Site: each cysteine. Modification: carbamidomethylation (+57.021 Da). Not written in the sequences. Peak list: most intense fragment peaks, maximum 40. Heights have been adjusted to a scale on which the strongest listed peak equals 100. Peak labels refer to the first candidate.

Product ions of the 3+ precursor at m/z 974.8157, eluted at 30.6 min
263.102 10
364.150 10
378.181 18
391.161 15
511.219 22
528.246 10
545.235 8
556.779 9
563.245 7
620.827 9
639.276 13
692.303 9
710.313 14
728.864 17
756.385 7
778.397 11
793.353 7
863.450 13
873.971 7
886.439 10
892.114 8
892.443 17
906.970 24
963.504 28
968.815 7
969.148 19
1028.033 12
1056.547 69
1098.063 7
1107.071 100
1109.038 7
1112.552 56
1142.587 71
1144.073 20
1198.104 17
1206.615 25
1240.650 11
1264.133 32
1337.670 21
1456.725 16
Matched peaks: 263.102 [internal-FD]; 364.150 [internal-TFD]; 378.181 [b3-H2O]; 391.161 [internal-FDQ]; 511.219 [b4]; 556.779 [y10++]; 620.827 [y11++]; 639.276 [b5]; 692.303 [b6-H2O]; 710.313 [b6]; 728.864 [y13++]; 756.385 [y6]; 778.397 [y14++]; 793.353 [b7-H2O]; 863.450 [y16++]; 892.114 [y25+++]; 892.443 [y25+++ M+1]; 906.970 [y17++]; 963.504 [y18++]; 968.815 [p-H2O+++]; 969.148 [p-NH3+++]; 1028.033 [y19++]; 1056.547 [y20++]; 1098.063 [y21-H2O++]; 1107.071 [y21++]; 1112.552 [y10]; 1142.587 [y22++]; 1198.104 [y23-NH3++]; 1206.615 [y23++]; 1240.650 [y11]; 1264.133 [y24++]; 1337.670 [y25++]; 1456.725 [y13]
Top candidate: FTFDQATGELSGLVSEKPTSAHAMIER (99%)
Chemical formula: C127H200N34O43S
Error: +0.8 ppm
Matched intensity: 91%
Backbone bonds with an ion: 15 of 26
Protein: exoribonuclease II (MXAN_0024, Q1DGB6)
Position in protein: 352-378
Organism: Myxococcus xanthus
Measured neutral mass: 2921.425 Da

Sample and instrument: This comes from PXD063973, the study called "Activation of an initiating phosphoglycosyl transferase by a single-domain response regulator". Derived from Myxococcus xanthus DK 1622. Conditions of this sample: strain: DK1622 background; material: cells. Proteins were subjected to digestion with trypsin. Mass spectrometer Orbitrap Exploris 480, fragmentation HCD.